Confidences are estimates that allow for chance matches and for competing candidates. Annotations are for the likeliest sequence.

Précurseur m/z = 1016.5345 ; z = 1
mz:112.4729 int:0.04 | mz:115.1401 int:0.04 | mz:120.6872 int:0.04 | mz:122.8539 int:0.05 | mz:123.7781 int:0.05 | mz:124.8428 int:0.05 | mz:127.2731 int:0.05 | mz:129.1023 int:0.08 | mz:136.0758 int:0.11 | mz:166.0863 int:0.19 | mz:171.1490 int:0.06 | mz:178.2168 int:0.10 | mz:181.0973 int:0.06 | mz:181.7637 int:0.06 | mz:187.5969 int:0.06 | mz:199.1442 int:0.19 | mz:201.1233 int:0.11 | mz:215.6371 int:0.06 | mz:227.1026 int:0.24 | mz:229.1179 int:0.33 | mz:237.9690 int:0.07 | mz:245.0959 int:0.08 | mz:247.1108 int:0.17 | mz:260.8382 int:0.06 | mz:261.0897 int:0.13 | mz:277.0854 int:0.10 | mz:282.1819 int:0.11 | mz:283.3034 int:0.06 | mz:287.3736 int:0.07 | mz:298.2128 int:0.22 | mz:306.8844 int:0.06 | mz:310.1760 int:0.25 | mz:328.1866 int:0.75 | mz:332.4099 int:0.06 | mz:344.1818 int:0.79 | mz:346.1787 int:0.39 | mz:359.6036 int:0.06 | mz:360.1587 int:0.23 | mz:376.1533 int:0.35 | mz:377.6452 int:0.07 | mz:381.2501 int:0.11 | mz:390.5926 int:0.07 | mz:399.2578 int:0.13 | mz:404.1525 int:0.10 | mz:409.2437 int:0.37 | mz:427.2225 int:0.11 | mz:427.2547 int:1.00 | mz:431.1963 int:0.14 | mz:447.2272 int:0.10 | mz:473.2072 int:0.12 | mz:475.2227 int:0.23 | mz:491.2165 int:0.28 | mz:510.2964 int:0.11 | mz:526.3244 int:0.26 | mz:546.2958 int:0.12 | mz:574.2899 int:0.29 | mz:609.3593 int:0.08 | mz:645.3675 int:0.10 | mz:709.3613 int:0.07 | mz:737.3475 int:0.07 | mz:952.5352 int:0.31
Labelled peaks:
344.1818: y(3) +PEV
491.2165: y(4) +M(ox)
229.1179: b(2) +EV
328.1866: b(3) +V
427.2547: b(4) +V
526.3244: b(5) +V
473.2072: y(4)-H2O
409.2437: b(4)-H2O
609.3593: b(6)-CH4SO
201.1233: a(2)
399.2578: a(4)
952.5352: precursor-CH4SO
298.2128: int VVV
346.1787: int VVM(ox)
Candidate peptides:
* EVVVVM(ox)PEV, probability 99%
Modified residues: oxidation on M6; Formula: C45H77N9O15S; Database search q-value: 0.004; Measured neutral mass: 1015.527 Da; Order taken from the database: E1-V2, P7-V9

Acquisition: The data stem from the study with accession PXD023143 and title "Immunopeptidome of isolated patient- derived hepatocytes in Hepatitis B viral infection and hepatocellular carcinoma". The sample derives from Homo sapiens. Sample conditions: extract: HLA-I bound peptides (immunoprecipitation). Prep note: protease digestion skipped. Fragmentation: HCD; instrument: Orbitrap Fusion Lumos.